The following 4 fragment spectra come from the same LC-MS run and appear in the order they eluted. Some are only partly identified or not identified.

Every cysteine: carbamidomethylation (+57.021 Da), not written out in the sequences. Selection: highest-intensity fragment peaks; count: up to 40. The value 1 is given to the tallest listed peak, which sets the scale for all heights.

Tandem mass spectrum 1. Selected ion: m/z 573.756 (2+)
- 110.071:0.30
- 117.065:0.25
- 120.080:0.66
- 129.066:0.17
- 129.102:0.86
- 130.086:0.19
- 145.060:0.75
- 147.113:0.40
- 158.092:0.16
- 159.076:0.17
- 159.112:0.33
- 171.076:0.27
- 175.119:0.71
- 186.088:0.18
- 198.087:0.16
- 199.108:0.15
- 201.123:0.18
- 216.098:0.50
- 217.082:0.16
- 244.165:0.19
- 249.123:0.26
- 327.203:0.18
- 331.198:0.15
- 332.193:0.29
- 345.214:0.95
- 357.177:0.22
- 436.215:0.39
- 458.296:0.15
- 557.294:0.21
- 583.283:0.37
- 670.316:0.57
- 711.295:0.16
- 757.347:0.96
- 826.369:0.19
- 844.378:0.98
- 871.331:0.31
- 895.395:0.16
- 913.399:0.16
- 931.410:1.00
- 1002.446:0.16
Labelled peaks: 117.065 (a2), 120.080 (F immonium), 129.066 (int(GA)), 145.060 (b2), 158.092 (y1-NH3), 159.076 (int(AS)), 175.119 (y1), 198.087 (b3-H2O), 216.098 (b3), 436.215 (y4), 583.283 (y5), 670.316 (y6), 711.295 (b8), 757.347 (y7), 826.369 (y8-H2O), 844.378 (y8), 913.399 (y9-H2O), 931.410 (y9), 1002.446 (y10)
Matches:
- SGASSSSFSSSR: confident, 99%
Explained intensity: 58%; Cleavages seen: 8 of 11; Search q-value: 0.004

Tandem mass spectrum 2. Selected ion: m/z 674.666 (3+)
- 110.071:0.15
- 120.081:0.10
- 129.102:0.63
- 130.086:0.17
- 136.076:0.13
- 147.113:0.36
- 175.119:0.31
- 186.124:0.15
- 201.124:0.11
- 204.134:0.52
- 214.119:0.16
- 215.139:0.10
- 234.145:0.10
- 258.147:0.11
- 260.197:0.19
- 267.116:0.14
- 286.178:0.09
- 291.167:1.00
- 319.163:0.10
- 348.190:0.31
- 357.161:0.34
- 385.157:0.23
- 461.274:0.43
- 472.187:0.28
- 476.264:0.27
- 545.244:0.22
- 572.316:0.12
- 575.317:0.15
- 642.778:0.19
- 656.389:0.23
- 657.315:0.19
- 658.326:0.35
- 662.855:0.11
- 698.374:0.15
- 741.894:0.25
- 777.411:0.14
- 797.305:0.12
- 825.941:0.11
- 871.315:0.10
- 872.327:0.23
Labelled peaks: 129.102 (y1-H2O), 130.086 (y1-NH3), 147.113 (y1), 545.244 (b5), 658.326 (b6), 777.411 (y7)
Matches:
- M(+15.99)SQS(-18.01)IIVSGESGAGKTENTK: doubtful, 15%
- M(+15.99)S(-18.01)QSIIVSGESGAGKTENTK: doubtful, 10%
The peaks do not settle the modification site.

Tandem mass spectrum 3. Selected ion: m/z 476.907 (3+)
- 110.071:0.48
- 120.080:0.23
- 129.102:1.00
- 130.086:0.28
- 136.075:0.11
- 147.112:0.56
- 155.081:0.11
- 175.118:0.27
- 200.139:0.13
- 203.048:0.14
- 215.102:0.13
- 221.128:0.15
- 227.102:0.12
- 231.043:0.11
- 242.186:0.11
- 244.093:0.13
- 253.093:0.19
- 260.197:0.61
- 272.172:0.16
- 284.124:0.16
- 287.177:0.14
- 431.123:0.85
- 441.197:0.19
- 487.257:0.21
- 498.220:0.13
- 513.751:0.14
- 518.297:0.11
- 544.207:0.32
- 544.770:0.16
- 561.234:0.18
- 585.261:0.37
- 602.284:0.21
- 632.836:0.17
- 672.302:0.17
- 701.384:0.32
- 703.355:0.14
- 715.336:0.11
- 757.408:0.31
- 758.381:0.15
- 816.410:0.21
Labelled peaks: 129.102 (y1-H2O), 130.086 (y1-NH3), 147.112 (y1), 242.186 (y2-H2O), 260.197 (y2), 284.124 (int(GPE)), 431.123 (b4), 441.197 (int(PEVD)), 544.207 (b5), 585.261 (b11++), 672.302 (b6), 757.408 (y7)
Matches:
- M(+15.99)EGD(-18.01)LKGPEVDIK: doubtful, 20%
- M(+15.99)E(-18.01)GDLKGPEVDIK: doubtful, 20%
The peaks do not settle the modification site.

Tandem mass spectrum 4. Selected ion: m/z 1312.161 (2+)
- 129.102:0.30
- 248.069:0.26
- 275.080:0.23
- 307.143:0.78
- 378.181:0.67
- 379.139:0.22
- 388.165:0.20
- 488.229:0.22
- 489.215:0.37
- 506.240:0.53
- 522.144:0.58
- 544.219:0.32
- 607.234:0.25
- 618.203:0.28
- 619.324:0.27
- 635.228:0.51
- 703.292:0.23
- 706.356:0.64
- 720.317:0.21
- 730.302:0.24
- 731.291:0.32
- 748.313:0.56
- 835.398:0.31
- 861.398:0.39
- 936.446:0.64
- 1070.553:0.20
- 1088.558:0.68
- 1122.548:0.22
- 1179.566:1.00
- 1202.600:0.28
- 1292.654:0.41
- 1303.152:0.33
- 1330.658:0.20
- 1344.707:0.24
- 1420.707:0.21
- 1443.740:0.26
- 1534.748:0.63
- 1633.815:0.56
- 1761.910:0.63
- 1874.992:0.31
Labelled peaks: 129.102 (y1-H2O), 248.069 (b2), 275.080 (int(CN)), 307.143 (y2), 378.181 (y3), 388.165 (int(NCL)), 488.229 (y4-H2O), 489.215 (y4-NH3), 506.240 (y4), 522.144 (b4), 607.234 (a5), 618.203 (b5-NH3), 619.324 (y5), 635.228 (b5), 706.356 (y6), 720.317 (a6), 730.302 (b6-H2O), 731.291 (b6-NH3), 748.313 (b6), 835.398 (y7), 861.398 (b7), 936.446 (y8), 1070.553 (b9-H2O), 1088.558 (b9), 1122.548 (y10), 1179.566 (y11), 1202.600 (b10), 1292.654 (y12), 1303.152 (precursor-NH3++), 1330.658 (b11), 1420.707 (y13), 1443.740 (b12), 1534.748 (y14), 1633.815 (y15), 1761.910 (y16), 1874.992 (y17)
Matches:
- SCNCLLLKVNQIGSVTESLQACK via the M+1 peak: confident, 99%
Explained intensity: 94%; Cleavages seen: 18 of 22; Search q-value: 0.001

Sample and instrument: Origin (species): Homo sapiens. Sample details: strain: HEK293T; material: cells; genotype: control vector; treatment: control (empty vector); extract: anti-Flag immunoprecipitation. Protease: trypsin. Fragmentation: HCD; instrument: Orbitrap Fusion Lumos.